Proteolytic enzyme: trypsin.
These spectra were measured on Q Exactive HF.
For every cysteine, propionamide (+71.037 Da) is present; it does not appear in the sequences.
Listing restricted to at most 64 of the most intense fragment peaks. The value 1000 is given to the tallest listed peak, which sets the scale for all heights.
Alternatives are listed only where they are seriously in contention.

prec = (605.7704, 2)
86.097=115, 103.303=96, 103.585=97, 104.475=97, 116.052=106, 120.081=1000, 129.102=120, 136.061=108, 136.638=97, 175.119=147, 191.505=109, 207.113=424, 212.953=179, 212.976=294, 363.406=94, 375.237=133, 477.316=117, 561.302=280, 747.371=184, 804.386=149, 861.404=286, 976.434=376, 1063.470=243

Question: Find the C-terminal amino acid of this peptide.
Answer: Arginine (R).

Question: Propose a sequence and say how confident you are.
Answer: FSDGGGEGESIR
Confidence in the match: almost certain, 99%

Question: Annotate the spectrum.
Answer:
mz,ion
175.119,y1
375.237,y3
561.302,y5
747.371,y7
804.386,y8
861.404,y9
976.434,y10
1063.470,y11
207.113,a2
86.097,imm(L/I)
120.081,imm(F)

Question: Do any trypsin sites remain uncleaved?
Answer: None.

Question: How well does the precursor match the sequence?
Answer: Calculated m/z: 605.7704; error: 0.0 ppm.

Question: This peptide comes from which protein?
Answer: Capping protein inhibiting regulator of actin dynamics (CRACD, F1MW73), residues 812 to 823.